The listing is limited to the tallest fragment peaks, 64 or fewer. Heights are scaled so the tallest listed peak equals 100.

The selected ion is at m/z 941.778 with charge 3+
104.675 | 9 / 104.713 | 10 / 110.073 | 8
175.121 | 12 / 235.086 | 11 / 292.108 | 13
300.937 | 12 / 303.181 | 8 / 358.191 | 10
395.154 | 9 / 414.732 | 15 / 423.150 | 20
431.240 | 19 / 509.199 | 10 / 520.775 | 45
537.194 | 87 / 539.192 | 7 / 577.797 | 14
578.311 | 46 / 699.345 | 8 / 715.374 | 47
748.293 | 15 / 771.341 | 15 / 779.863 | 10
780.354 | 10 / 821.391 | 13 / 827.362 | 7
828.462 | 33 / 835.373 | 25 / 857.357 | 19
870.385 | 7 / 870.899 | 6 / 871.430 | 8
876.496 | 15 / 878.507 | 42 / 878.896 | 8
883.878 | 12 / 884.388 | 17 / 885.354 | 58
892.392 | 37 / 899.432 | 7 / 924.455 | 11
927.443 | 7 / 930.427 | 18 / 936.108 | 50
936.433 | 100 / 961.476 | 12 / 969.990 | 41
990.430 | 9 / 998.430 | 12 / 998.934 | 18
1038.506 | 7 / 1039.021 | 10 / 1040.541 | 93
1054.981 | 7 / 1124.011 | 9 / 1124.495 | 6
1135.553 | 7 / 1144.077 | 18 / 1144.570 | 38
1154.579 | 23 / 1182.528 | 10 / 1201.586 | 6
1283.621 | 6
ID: HN[Ammonia-loss]GMNPNHPTVSGTNQNPDIHFQQR
Posterior probability: 0.70
Precursor neutral mass: 2822.312 Da
Peak annotations:
ion	m/z
immonium H	110.073
y1	175.121
b2	235.086
b3	292.108
y2	303.181
y5++	358.191
a4	395.154
y6++	414.732
b4	423.150
y3	431.240
a5	509.199
y8++	520.775
b5	537.194
y9++	577.797
y4	578.311
y5	715.374
b7	748.293
b15++	771.341
y6	828.462
b16++	835.373
a8	857.357
b17-NH3++	883.878
b17-NH3++ M+1	884.388
b8	885.354
b17++	892.392
precursor-NH3+++	936.108
y17-NH3++	961.476
y17++	969.990
b19++	998.430
b19++ M+1	998.934
y18++	1038.506
y8	1040.541
b20++	1054.981
y20-NH3++	1135.553
y20++	1144.077
y20++ M+1	1144.570
y9	1154.579
b11	1182.528

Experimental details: Sample conditions: material: bacterial cells; medium: meat simulation medium; time: exponential growth phase. Cleavage enzyme: trypsin. The mass spectrometer used was Q Exactive HF-X, with HCD as the fragmentation method.